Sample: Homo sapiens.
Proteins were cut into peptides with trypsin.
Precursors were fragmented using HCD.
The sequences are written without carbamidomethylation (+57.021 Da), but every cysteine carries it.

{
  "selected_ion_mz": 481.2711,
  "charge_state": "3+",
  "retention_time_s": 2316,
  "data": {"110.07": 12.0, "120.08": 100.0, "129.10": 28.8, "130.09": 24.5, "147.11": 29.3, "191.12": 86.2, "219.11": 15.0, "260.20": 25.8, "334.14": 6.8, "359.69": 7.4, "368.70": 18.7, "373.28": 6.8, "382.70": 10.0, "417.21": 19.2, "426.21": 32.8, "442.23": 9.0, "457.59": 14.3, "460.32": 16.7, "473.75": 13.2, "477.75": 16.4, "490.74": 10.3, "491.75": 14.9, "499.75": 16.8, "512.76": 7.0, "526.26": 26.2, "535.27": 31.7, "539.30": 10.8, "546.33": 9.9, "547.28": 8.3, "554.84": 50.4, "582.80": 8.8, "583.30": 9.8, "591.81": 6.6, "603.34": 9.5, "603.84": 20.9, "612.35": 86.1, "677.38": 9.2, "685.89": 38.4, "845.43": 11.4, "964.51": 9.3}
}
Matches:
#1 AFDLRQNHSILK	very high
Modifications: none; Formula: C64H104N20O18; Error: +5.3 ppm; Intensity explained: 79%; Species: Homo sapiens; Residues whose order the peaks leave open: L4-N7
Peaks accounted for: [(110.07, "immonium H"), (120.08, "immonium F"), (129.10, "y1-H2O+"), (130.09, "y1-NH3+"), (147.11, "y1+"), (191.12, "a2+"), (219.11, "b2+"), (260.20, "y2+"), (334.14, "b3+"), (373.28, "y3+"), (457.59, "y11+++"), (460.32, "y4+"), (491.75, "b8++"), (526.26, "b9-H2O++"), (535.27, "b9++"), (546.33, "y9-NH3++"), (554.84, "y9++"), (582.80, "b10-H2O++"), (583.30, "b10-H2O++ isotope"), (591.81, "b10++"), (603.34, "y10-H2O++"), (603.84, "y10-NH3++"), (612.35, "y10++"), (677.38, "y11-NH3++"), (685.89, "y11++"), (845.43, "b7+")]